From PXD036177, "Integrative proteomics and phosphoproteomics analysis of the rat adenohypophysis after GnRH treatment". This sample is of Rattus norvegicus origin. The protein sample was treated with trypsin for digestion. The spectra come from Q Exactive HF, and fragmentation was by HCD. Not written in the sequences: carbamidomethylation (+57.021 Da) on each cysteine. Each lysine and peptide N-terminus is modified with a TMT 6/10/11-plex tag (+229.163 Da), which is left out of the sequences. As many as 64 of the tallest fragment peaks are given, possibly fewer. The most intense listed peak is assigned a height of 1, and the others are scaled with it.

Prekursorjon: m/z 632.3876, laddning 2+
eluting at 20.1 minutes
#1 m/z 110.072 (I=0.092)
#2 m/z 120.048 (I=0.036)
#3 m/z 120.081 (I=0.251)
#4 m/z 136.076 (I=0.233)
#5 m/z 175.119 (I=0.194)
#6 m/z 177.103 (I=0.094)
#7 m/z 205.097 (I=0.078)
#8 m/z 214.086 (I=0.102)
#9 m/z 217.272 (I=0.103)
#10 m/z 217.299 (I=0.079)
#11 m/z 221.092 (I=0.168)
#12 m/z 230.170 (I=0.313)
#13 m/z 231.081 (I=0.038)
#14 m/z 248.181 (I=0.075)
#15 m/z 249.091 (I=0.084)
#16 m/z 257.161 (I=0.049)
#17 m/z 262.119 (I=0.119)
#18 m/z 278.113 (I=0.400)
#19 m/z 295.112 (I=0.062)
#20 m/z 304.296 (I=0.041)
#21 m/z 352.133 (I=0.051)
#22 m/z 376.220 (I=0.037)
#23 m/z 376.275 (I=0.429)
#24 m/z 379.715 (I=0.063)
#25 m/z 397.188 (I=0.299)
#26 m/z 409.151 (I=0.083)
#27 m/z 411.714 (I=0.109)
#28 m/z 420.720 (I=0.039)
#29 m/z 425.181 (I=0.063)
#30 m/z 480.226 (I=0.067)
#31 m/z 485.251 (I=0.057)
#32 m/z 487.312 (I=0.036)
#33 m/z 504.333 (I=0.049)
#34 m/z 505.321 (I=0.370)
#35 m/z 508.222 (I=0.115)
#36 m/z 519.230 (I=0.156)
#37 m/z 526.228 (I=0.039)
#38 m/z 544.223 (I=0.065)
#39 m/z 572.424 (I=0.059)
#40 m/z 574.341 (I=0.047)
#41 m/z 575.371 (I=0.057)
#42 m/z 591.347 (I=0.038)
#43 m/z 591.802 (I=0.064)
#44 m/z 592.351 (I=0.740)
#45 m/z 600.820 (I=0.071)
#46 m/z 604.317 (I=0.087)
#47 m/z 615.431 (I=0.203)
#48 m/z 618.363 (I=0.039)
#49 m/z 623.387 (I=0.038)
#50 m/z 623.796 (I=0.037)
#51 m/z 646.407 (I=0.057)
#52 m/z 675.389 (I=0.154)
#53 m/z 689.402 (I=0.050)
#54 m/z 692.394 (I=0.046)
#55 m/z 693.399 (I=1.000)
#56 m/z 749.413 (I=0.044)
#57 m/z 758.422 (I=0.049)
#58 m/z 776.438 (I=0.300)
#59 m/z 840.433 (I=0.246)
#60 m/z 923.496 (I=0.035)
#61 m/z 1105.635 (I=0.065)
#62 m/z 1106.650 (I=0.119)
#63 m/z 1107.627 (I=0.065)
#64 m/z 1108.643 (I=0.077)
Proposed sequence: STSIAAQK
How sure: very likely, 90%
Runners-up: none
Modifications: only the fixed ones | Molecular formula: C49[13C]8H100N12[15N]2O17 | Calculated mass: 1262.7600 Da | Matched intensity: 13% | Order not fixed by the main ion series: S1-I4
Interpreted peaks: y1 +K = 376.275, y2 +Q = 504.333, y3 +A = 575.371, y4 +A = 646.407, b4 = 618.363, b5 +A = 689.402, y2-NH3 = 487.312, parent-H2O++ = 623.387, whole tag = 230.170